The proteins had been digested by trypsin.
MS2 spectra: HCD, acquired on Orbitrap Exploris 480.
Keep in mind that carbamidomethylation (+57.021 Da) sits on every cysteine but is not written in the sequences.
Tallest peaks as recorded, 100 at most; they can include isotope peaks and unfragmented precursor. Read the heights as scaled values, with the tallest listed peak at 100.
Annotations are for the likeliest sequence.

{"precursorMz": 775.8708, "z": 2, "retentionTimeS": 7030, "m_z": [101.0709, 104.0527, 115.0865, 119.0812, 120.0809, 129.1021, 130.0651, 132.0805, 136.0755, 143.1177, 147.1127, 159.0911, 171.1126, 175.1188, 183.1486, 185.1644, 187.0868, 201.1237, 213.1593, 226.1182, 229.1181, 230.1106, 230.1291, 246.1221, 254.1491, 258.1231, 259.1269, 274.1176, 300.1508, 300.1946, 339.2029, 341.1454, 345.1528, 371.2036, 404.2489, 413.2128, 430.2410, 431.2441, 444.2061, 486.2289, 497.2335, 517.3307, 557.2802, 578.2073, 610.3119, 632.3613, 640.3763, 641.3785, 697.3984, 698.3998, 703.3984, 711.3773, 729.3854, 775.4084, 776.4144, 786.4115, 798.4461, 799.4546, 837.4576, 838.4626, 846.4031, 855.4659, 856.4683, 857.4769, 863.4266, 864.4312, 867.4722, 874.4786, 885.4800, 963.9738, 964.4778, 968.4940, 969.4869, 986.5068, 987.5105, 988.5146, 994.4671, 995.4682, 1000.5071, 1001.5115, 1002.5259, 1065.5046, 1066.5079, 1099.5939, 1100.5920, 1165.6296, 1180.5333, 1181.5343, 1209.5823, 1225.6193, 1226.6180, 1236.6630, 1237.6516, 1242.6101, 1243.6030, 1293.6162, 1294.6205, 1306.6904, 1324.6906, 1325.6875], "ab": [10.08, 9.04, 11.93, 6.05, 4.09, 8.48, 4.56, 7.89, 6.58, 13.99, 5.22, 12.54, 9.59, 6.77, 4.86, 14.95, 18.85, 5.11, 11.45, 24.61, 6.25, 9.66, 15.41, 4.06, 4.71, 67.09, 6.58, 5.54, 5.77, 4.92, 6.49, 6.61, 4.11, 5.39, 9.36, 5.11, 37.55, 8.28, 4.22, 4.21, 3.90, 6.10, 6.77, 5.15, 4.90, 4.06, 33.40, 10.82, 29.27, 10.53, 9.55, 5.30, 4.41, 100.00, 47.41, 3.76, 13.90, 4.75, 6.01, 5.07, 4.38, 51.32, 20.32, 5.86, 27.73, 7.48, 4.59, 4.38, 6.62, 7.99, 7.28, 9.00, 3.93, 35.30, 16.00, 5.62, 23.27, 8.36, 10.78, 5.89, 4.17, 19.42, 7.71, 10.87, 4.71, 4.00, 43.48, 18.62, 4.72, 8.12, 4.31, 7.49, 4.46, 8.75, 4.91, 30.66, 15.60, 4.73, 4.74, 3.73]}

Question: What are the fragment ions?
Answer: 147.11 -> y1 +K, 404.25 -> y4 +SGL, 517.33 -> y5 +I, 632.36 -> y6 +D, 703.40 -> y7 +A, 863.43 -> y8 +C, 994.47 -> y9 +M, 1065.50 -> y10 +A, 1180.53 -> y11 +D, 1293.62 -> y12 +L, 258.12 -> b2 +AW, 371.20 -> b3 +L, 486.23 -> b4 +D, 129.10 -> y1-H2O, 300.19 -> y3-NH3, 846.40 -> y8-NH3, 230.13 -> a2, 104.05 -> imm M, 159.09 -> imm W, 259.13 -> b2 M+1, 864.43 -> y8 M+1, 995.47 -> y9 M+1, 1066.51 -> y10 M+1, 1181.53 -> y11 M+1, 1294.62 -> y12 M+1

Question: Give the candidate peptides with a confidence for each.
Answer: AWLDAMCADISGLK
Probability correct: 99%
Likely interfering peptide: IVSWATAGVDPQIMGTGPIPASR/3 at m/z 775.41, with 175.12 -> y1, 213.16 -> b2, 430.24 -> y4, 640.38 -> y6, 697.40 -> y7, 786.41 -> b8, 798.45 -> y8, 855.47 -> y9, 885.48 -> b9, 986.51 -> y10, 1000.51 -> b10, 1099.59 -> y11, 1225.62 -> b12